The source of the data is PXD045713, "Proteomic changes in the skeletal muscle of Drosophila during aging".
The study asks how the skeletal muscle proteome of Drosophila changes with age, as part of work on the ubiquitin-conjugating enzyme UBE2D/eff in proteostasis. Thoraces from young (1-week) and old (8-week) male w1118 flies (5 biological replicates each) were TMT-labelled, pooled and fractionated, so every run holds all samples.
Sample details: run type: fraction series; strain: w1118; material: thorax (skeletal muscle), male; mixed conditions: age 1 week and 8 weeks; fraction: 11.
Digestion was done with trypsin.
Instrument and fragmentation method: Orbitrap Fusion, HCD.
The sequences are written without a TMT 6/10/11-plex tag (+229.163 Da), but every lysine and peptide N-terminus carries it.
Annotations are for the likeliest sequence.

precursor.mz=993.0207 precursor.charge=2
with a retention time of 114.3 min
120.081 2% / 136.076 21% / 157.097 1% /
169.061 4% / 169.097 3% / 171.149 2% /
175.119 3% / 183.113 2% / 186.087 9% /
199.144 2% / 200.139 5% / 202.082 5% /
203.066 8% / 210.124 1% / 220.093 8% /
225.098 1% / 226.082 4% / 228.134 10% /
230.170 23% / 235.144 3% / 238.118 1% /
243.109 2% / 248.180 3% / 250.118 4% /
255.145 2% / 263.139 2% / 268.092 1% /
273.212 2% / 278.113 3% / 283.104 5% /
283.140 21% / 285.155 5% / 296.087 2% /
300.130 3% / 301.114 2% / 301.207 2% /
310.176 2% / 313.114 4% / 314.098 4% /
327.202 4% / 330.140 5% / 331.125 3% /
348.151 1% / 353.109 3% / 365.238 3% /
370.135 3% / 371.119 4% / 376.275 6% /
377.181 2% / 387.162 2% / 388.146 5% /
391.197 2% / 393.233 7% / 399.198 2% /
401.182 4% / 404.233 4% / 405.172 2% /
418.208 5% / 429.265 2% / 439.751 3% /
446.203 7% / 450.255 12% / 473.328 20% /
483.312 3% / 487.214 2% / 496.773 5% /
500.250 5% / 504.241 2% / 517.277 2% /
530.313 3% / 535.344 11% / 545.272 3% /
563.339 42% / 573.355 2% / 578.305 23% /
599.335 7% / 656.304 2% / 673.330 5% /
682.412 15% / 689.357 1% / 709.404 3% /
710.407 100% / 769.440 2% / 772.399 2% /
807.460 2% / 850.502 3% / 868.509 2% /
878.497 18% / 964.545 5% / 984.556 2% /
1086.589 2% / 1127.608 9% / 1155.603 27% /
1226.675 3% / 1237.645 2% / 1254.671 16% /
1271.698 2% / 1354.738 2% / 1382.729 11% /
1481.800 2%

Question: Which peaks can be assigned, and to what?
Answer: 220.093 is y2+ +NS, 348.151 is y3+ +Q, 405.172 is y4+ +G, 504.241 is y5+ +V, 393.233 is b1+ +Y, 450.255 is b2+ +G, 563.339 is b3+ +L, 710.407 is b4+ +F, 807.460 is b5+ +P, 878.497 is b6+ +A, 1155.603 is b8+ +NY, 1254.671 is b9+ +V, 1382.729 is b10+ +Q, 1481.800 is b11+ +V, 202.082 is y2-H2O+, 203.066 is y2-NH3+, 330.140 is y3-H2O+, 331.125 is y3-NH3+, 387.162 is y4-H2O+, 388.146 is y4-NH3+, 487.214 is y5-NH3+, 1237.645 is b9-NH3+, 365.238 is a1+, 535.344 is a3+, 682.412 is a4+, 850.502 is a6+, 1127.608 is a8+, 1226.675 is a9+, 1354.738 is a10+, 157.097 is int. VG, 169.097 is int. PA, 171.149 is int. VV-CO, 186.087 is int. AN, 199.144 is int. VV, 200.139 is int. VQ-CO, 228.134 is int. VQ, 235.144 is int. YV-CO, 243.109 is int. QN, 250.118 is int. NY-CO, 263.139 is int. YV, 278.113 is int. NY, 283.140 is int. PAN, 285.155 is int. VGQ, 300.130 is int. GQN, 327.202 is int. VQV, 377.181 is int. NYV, 391.197 is int. YVQ, 399.198 is int. VGQN, 446.203 is int. PANY, 545.272 is int. PANYV, 673.330 is int. PANYVQ, 120.081 is F immonium, 136.076 is Y immonium, 230.170 is cleaved tag

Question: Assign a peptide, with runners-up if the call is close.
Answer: YGLFPANYVQVVGQNS
Assignment confidence: 0.99

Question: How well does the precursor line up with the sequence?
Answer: The calculated m/z comes out at 993.0201, for an error of +0.6 ppm.

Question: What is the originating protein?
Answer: Cortactin, isoform A (Cortactin, Q9VDF4), residues 544 to 559.

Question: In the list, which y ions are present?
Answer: y2, y3, y4 and y5.

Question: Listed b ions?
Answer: b1, b2, b3, b4, b5, b6, b8, b9, b10 and b11.